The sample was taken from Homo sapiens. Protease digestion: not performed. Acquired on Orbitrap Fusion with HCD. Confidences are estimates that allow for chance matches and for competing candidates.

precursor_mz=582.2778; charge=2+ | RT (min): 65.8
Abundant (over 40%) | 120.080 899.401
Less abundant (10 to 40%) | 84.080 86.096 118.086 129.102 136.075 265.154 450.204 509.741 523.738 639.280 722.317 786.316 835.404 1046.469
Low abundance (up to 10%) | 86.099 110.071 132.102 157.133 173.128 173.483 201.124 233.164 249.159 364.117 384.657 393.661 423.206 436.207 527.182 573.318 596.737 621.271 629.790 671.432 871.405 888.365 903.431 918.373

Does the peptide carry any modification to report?
Yes. The peptide carries the following: oxidation on M6.

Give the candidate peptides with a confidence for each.
KMYSEM[+15.9949]IFV
Est. probability: 99%

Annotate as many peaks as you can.
84.080 imm K-NH3; 86.096 imm L/I; 118.086 y1; 120.080 imm F; 136.075 imm Y; 265.154 y2; 364.117 int. SEM[+15.9949]; 384.657 b6-H2O 2+; 393.661 b6 2+; 423.206 b3; 450.204 b7 2+; 523.738 b8 2+; 527.182 int. YSEM[+15.9949]; 621.271 b5-H2O; 639.280 b5; 722.317 b6-CH4SO; 786.316 b6; 835.404 b7-CH4SO; 871.405 a7; 899.401 b7; 1046.469 b8